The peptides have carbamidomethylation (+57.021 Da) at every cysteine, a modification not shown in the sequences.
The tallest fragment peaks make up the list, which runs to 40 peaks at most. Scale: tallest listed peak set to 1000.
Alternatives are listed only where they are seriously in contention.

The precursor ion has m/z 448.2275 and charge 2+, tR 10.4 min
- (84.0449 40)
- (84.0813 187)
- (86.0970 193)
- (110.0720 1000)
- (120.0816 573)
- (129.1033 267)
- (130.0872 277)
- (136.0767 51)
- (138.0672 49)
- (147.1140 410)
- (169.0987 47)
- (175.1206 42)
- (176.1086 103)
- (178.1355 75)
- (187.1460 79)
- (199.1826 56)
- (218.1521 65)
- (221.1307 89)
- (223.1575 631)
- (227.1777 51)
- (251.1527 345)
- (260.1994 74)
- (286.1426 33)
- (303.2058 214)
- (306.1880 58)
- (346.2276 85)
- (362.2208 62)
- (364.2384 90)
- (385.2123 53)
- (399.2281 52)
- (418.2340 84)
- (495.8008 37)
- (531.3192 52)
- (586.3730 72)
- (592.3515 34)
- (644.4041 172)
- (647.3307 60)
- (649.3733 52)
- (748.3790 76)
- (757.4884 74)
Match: FTEEEIK
P(correct): 70%
Could also be: FTEEELK (30%)
These differ only by I and L, which have the same mass.
Observed mass: 894.440 Da
Annotation, taking the likeliest candidate:
84.0449 immonium E-H2O
84.0813 immonium K-NH3
86.0970 immonium L/I
120.0816 immonium F
129.1033 y1-H2O
130.0872 y1-NH3
147.1140 y1
221.1307 a2
260.1994 y2
647.3307 y5
748.3790 y6

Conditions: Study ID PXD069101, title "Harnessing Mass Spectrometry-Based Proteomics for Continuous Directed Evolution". The sample originates from Saccharomyces cerevisiae. Freeze-dried yeast cells lysed in SDS buffer with heat and sonication, SP3 trypsin digestion; nanoflow C18 reversed-phase LC (26 min gradient) on Orbitrap Fusion, DDA, label-free (MaxQuant LFQ). Sample conditions: method: nano C18 LC, Orbitrap Fusion DDA, label-free. Proteolytic enzyme: trypsin. The fragments were produced by HCD.